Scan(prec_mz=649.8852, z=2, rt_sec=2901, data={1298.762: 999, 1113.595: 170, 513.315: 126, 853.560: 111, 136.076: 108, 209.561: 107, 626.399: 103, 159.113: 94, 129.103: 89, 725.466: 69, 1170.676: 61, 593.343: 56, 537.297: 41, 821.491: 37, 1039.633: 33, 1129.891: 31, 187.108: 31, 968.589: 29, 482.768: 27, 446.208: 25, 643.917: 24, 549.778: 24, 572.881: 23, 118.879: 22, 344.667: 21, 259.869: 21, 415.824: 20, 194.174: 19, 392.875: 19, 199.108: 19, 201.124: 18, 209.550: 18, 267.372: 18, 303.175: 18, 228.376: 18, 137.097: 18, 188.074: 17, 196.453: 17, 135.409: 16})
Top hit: KMADKVLPQRI (prob. 0.99)
Modified residues: none; Elemental formula: C57H103N17O15S; Calculated mass: 1297.7540 Da; Bond coverage: 7 of 10; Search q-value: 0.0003; Protein: SWI/SNF-related matrix-associated actin-dependent regulator of chromatin subfamily D member 2 (SMARCD2, Q92925); Position in protein: 139-149; Stretches of unproven order: P8-I11
What each peak is: {"b4": 446.208, "y4": 513.315, "y5": 626.399, "y6": 725.466, "y7": 853.560, "y8": 968.589, "y9": 1039.633, "y10": 1170.676, "precursor": 1298.762}

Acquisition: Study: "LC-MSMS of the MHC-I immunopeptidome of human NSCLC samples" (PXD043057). Sample from Homo sapiens. Experimental condition: material: lung tumor tissue; clinical group: non-small cell lung carcinoma; extract: MHC class I immunoprecipitation (W6/32), eluted peptides. No protease digestion was performed before the peptides were measured. Instrument of acquisition: orbitrap.